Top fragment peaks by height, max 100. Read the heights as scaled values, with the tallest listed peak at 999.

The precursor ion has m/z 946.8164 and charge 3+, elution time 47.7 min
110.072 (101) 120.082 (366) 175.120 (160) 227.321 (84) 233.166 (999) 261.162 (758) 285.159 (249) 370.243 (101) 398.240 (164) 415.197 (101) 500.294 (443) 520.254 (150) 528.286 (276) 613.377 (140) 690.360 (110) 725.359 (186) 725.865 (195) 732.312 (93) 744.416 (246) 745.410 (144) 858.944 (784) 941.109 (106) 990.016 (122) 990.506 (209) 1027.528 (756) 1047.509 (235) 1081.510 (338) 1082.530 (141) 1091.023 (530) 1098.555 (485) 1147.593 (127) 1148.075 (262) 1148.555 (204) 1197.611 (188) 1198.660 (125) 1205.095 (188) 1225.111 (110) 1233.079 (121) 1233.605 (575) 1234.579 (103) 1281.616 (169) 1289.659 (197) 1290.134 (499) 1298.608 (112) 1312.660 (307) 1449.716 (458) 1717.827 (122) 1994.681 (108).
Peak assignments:
ion	m/z
Imm-H	110.072
Imm-F	120.082
y1	175.120
a2	233.166
b2	261.162
LGN internal	285.159
ILGN internal	398.240
PAVHD internal	520.254
b5-NH3	528.286
y5	613.377
y13++	725.359
y13++ iso1	725.865
y6	744.416
b7	745.410
y16++	858.944
b19++	990.506
y9	1027.528
y19++	1047.509
y20++	1091.023
y10	1098.555
y11	1197.611
y23++	1233.079
y24++	1289.659
y12	1312.660
y13	1449.716
Possible peptides:
* FILGNLSDFDPAVHDVAPADMLPLDR - 99%
Modified residues: none
Molecular formula: C128H196N32O39S
Mass error: +7.6 ppm
Explained intensity: 66%
Backbone bonds with an ion: 14 of 25
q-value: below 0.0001
Protein: Isoleucine--tRNA ligase (ileS, A0A4P6HQX8)
Location: 668-693
Stretches of unproven order: F1-I2, G4-L6, D8-D10, P11-V13, P18-A19, L22-D25

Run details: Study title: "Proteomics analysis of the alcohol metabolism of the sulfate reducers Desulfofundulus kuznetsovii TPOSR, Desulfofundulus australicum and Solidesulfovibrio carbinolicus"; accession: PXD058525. Digestion of the proteins employed trypsin. Recorded with HCD fragmentation (instrument: Orbitrap Exploris 480).